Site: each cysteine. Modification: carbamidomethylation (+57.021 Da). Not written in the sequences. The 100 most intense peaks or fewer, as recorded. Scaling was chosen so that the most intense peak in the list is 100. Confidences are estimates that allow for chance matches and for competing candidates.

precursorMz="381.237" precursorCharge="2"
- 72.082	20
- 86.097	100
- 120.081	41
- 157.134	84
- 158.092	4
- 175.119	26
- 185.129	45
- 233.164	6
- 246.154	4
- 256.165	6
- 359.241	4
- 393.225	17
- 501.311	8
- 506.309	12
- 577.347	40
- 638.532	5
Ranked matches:
* ALAIAFR	highly likely
Modified residues: none; Theoretical neutral mass: 760.4596 Da; Precursor neutral mass: 760.459 Da; Residues whose order the peaks leave open: A1-L2, A5-F6
Assignments: immonium L/I 86.097, immonium F 120.081, a2 157.134, y1-NH3 158.092, y1 175.119, b2 185.129, b3 256.165, y3 393.225, y4 506.309, y5 577.347

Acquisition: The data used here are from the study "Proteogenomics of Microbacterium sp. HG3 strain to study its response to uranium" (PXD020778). The sample derives from Microbacterium sp. Sample details: strain: HG3. Digest: trypsin. Mass spectrometer used: Q Exactive HF.